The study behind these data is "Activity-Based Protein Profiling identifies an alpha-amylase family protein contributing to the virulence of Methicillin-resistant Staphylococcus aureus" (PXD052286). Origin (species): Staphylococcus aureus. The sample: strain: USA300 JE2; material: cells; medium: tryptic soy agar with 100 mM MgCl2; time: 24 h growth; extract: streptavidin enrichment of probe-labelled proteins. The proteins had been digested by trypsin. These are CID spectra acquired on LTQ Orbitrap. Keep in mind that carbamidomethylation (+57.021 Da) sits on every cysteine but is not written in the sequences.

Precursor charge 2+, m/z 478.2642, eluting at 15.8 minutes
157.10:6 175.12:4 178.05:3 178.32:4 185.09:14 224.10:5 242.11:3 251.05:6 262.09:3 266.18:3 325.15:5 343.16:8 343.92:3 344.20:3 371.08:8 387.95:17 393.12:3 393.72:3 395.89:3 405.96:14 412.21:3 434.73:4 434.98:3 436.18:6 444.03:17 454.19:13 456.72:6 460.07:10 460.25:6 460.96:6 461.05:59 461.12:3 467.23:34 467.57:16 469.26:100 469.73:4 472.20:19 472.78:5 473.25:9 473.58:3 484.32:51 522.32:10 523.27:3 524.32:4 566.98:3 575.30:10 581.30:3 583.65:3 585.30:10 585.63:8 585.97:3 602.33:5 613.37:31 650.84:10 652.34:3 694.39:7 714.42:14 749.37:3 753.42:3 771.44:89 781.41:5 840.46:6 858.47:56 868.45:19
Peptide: PSGTEPLVR (confidence 99%)
Formula: C41H70N12O14; Theoretical neutral mass: 954.5134 Da; Mass error: +0.4 ppm; Matched intensity: 54%; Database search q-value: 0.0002; Taxon: Staphylococcus aureus; Measured neutral mass: 954.514 Da
Annotated peaks:
- a(2), 157.10
- y(1), 175.12
- b(2), 185.09
- b(3)-H2O, 224.10
- b(3), 242.11
- b(4)-H2O, 325.15
- b(4), 343.16
- b(5)-H2O, 454.19
- precursor-H2O++, 469.26
- b(5), 472.20
- y(4), 484.32
- y(5), 613.37
- y(6), 714.42
- y(7)-H2O, 753.42
- y(7), 771.44
- b(8), 781.41
- y(8)-H2O, 840.46
- y(8), 858.47